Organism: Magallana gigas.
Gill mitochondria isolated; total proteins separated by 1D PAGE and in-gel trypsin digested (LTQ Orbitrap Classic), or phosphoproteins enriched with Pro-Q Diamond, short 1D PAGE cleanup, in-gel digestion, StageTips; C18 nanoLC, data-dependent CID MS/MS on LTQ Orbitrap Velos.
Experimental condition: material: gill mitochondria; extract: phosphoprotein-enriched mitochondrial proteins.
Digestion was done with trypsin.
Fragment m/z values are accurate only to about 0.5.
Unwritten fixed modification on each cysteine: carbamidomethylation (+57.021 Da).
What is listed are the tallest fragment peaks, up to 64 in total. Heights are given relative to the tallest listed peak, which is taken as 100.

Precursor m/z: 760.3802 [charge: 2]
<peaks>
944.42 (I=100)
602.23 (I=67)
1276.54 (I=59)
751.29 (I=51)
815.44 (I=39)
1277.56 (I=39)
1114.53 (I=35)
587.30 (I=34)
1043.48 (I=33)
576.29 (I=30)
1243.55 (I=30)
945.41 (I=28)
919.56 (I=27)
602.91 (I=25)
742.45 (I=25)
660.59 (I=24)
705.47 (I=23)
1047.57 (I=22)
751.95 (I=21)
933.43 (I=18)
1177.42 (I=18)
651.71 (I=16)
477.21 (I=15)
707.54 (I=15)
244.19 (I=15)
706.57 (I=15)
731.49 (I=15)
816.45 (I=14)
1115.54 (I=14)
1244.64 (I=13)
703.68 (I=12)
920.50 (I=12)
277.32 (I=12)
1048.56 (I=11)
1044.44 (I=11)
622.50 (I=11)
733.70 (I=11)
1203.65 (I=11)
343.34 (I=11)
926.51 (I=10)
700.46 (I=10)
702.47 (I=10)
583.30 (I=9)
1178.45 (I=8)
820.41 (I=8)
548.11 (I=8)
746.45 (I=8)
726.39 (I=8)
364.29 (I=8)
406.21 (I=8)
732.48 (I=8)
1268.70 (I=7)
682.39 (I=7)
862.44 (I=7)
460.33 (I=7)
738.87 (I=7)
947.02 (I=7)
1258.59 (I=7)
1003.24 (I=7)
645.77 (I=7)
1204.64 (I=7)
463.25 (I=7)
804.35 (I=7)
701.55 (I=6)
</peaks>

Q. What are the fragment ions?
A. 244.19 y2, 343.34 y3, 587.30 y5, 700.46 y6, 815.44 y7, 944.42 y8, 1043.48 y9, 1114.53 y10, 1243.55 y11, 622.50 y11^2, 406.21 b3, 477.21 b4, 576.29 b5, 820.41 b7, 933.43 b8, 1177.42 b10, 1276.54 b11, 682.39 y6-18, 926.51 y8-18, 1258.59 b11-18, 751.29 precursor-18^2, 816.45 y7 isotope, 945.41 y8 isotope, 1044.44 y9 isotope, 1115.54 y10 isotope, 1178.45 b10 isotope, 1244.64 y11 isotope, 1277.56 b11 isotope

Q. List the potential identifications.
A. IYEAVEDIDEVPK, near certain, 99%

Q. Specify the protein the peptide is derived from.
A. Ephexin-1 (A0A8W8JUA0), residues 1102 to 1114; the same sequence is also encoded elsewhere (other genes: 1).

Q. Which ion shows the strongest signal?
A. m/z 944.42 is identified as y8, representing the last 8 residues (EDIDEVPK), charge 1+.

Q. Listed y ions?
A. y2, y3, y5, y6, y7, y8, y9, y10 and y11.